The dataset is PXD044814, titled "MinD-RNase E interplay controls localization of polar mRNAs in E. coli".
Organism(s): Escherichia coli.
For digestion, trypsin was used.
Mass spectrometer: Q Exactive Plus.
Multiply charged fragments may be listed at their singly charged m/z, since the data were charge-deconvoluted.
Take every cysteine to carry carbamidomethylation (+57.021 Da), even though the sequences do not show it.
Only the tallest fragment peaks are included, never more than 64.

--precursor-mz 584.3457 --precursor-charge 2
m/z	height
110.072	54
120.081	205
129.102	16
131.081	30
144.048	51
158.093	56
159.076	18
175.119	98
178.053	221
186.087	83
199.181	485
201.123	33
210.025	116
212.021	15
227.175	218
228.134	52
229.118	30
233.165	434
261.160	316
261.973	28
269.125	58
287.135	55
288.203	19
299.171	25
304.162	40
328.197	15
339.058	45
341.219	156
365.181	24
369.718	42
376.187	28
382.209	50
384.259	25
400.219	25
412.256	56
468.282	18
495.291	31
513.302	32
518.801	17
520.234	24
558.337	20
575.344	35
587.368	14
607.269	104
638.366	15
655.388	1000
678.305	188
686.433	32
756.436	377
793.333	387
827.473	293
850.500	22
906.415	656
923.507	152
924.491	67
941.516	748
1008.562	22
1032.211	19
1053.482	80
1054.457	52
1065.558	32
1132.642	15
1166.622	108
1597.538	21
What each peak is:
* 158.093 = y1-NH3
* 175.119 = y1
* 186.087 = int(NA)
* 199.181 = a2
* 227.175 = b2
* 228.134 = int(LN)
* 269.125 = int(PNG)
* 287.135 = int(NAT)
* 288.203 = y2
* 299.171 = int(LNA)
* 328.197 = y6++
* 341.219 = b3
* 369.718 = y7-H2O++
* 384.259 = a4
* 400.219 = int(LNAT)
* 412.256 = b4
* 495.291 = b5-H2O
* 513.302 = b5
* 518.801 = y10-H2O++
* 558.337 = y5
* 575.344 = parent-H2O++
* 638.366 = y6-NH3
* 655.388 = y6
* 756.436 = y7
* 827.473 = y8
* 923.507 = y9-H2O
* 924.491 = y9-NH3
* 941.516 = y9
Best hit: LLNATPNGVIR
Est. probability: 99%
Next best: none close
Modifications: none | Chemical formula: C51H90N16O15 | Monoisotopic mass: 1166.6772 Da | Precursor error: -0.3 ppm | Intensity explained: 55% | Cleavages seen: 7 of 10 | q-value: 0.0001 | From protein: Cytosol non-specific dipeptidase (pepD, P15288) | Neutral mass: 1166.677 Da